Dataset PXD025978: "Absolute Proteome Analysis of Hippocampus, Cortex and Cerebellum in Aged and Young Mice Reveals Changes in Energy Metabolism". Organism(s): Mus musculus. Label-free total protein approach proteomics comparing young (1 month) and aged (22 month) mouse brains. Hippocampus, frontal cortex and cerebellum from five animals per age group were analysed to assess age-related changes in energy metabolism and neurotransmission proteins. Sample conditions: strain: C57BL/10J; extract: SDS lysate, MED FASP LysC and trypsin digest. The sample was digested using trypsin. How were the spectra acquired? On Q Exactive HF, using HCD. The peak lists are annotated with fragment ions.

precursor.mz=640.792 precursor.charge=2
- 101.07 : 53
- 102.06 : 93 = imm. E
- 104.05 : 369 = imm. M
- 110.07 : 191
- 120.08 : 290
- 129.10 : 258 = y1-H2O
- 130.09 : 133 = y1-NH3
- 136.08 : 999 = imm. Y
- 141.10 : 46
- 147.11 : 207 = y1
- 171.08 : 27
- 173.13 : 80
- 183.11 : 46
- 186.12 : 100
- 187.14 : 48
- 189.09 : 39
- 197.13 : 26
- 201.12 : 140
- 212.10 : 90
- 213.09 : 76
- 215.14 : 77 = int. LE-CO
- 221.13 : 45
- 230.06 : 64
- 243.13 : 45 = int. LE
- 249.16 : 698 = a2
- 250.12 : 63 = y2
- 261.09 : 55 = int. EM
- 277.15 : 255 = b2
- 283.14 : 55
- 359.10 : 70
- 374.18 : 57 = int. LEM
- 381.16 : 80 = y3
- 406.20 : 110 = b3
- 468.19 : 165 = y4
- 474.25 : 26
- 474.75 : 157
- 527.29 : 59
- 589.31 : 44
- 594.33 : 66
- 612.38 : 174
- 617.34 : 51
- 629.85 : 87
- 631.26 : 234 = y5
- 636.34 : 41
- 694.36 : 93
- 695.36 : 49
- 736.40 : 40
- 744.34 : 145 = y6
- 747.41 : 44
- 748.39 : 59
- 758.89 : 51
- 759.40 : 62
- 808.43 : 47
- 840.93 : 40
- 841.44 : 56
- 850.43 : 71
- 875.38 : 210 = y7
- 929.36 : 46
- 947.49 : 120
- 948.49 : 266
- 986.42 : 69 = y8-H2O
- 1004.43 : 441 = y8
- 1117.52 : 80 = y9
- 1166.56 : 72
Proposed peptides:
1) YLEMIYSMCK, probability 0.99
PTMs: none | Elemental formula: C57H89N11O16S3 | Matched intensity: 59% | Cleavages seen: 9 of 9 | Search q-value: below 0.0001 | Organism: Mus musculus